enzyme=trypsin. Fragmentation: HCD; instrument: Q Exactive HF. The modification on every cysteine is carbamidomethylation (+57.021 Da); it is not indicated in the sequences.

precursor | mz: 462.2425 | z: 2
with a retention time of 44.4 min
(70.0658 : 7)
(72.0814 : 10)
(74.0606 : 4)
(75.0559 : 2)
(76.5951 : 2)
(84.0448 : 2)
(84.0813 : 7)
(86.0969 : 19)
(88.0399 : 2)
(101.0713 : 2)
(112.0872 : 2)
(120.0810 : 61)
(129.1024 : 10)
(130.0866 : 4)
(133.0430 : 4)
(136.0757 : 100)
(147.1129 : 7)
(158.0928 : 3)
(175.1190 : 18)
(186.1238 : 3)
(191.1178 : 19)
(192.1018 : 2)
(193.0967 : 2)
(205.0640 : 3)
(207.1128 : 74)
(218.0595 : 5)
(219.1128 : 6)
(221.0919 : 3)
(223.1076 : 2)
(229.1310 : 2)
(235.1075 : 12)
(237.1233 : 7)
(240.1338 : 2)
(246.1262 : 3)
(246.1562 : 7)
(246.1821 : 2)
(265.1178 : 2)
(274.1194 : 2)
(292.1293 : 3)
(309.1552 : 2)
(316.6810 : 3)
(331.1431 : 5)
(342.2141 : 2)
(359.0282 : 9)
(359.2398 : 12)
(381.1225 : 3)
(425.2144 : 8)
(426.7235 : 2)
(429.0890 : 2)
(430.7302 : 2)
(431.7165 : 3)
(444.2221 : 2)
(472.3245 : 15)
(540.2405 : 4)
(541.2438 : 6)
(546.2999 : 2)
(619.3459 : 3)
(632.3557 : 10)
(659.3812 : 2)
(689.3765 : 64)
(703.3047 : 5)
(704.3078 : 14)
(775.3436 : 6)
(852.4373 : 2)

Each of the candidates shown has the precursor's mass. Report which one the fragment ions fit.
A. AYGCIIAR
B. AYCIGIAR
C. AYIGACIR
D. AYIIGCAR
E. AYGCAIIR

Candidate A: AYGCIIAR. b and y ions matched to peaks: 11 for A, 7 for B, 5 for C, 6 for D and 9 for E.

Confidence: 99%
Fragment annotation:
86.0969 imm. L/I
112.0872 imm. R-17
133.0430 imm. C(cam)
136.0757 imm. Y
158.0928 y1-17
175.1190 y1
193.0967 internal-YG-28
207.1128 a2
218.0595 internal-GC
221.0919 internal-YG
229.1310 y2-17
235.1075 b2
246.1562 y2
274.1194 b3-18
292.1293 b3
316.6810 y5^2
331.1431 internal-GCI
342.2141 y3-17
359.2398 y3
381.1225 internal-YGC
426.7235 y7^2
472.3245 y4
632.3557 y5
689.3765 y6
852.4373 y7